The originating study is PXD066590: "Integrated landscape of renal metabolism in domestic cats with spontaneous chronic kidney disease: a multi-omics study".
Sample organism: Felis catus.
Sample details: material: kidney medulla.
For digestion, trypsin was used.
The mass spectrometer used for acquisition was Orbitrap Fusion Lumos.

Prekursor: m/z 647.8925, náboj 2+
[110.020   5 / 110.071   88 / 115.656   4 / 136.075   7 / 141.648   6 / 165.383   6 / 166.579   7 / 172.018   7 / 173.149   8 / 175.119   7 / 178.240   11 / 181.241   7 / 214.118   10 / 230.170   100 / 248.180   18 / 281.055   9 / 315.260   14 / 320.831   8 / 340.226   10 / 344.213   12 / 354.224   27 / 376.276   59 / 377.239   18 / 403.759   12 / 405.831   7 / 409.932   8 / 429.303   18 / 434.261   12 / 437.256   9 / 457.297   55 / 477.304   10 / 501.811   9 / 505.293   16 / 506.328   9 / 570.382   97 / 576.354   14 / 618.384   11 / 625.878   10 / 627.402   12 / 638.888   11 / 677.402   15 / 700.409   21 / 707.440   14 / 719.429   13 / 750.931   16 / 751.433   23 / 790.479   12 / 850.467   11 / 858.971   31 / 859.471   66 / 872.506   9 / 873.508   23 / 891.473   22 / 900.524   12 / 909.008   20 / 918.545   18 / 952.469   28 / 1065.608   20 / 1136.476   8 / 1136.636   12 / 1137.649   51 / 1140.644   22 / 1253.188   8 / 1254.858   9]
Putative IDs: {"(+229.16)-FGALTAEK(+229.16)": "99%"}
Modifications: a TMT 6/10/11-plex tag on the N-terminus and a TMT 6/10/11-plex tag on K8
Theoretical neutral mass: 1293.7698 Da
Cleavages seen: 6 of 7
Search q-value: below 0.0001
Species: Felis catus
Fragment ions:
[110.020   5 [?] / 110.071   88 [?] / 115.656   4 [?] / 136.075   7 [?] / 141.648   6 [?] / 165.383   6 [?] / 166.579   7 [?] / 172.018   7 [?] / 173.149   8 [?] / 175.119   7 [?] / 178.240   11 [?] / 181.241   7 [?] / 214.118   10 [?] / 230.170   100 [tag ion] / 248.180   18 [?] / 281.055   9 [?] / 315.260   14 [?] / 320.831   8 [?] / 340.226   10 [?] / 344.213   12 [?] / 354.224   27 [?] / 376.276   59 [y1] / 377.239   18 [b1] / 403.759   12 [?] / 405.831   7 [?] / 409.932   8 [?] / 429.303   18 [?] / 434.261   12 [b2] / 437.256   9 [?] / 457.297   55 [?] / 477.304   10 [a3] / 501.811   9 [?] / 505.293   16 [b3] / 506.328   9 [?] / 570.382   97 [?] / 576.354   14 [y3] / 618.384   11 [b4] / 625.878   10 [?] / 627.402   12 [?] / 638.888   11 [precursor-H2O 2+] / 677.402   15 [y4] / 700.409   21 [?] / 707.440   14 [?] / 719.429   13 [b5] / 750.931   16 [?] / 751.433   23 [?] / 790.479   12 [?] / 850.467   11 [?] / 858.971   31 [?] / 859.471   66 [?] / 872.506   9 [?] / 873.508   23 [?] / 891.473   22 [?] / 900.524   12 [y7-H2O] / 909.008   20 [?] / 918.545   18 [y7] / 952.469   28 [?] / 1065.608   20 [?] / 1136.476   8 [?] / 1136.636   12 [?] / 1137.649   51 [?] / 1140.644   22 [?] / 1253.188   8 [?] / 1254.858   9 [?]]